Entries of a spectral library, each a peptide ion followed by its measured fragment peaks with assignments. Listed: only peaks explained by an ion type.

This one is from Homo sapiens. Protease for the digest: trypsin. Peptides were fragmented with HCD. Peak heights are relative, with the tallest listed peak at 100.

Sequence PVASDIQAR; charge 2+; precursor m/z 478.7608
70.066 100 P immonium
72.082 42 V immonium
84.045 18 Q-NH3 immonium
86.097 34 L/I immonium
101.072 10 Q immonium
112.088 9 R-NH3 immonium
141.066 9 AS-H2O internal
159.077 10 AS internal
169.134 80 a2+
175.119 35 y1+
197.129 28 b2+
487.302 12 y4+
689.361 11 y6+
760.396 40 y7+
859.468 10 y8+
ID confidence: very strong

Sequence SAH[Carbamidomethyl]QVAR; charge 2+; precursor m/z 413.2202
72.082 10 V immonium
84.045 9 Q-NH3 immonium
110.072 100 H immonium
112.088 29 R-NH3 immonium
131.082 19 a2+
158.093 22 y1-NH3+
175.119 61 y1+
246.157 11 y2+
334.186 65 y5++
353.158 12 b3+
369.705 57 y6++
404.212 21 prec-H2O++
404.709 36 prec-NH3++
473.283 14 y4+
580.283 11 b5+
651.321 9 b6+
ID confidence: strong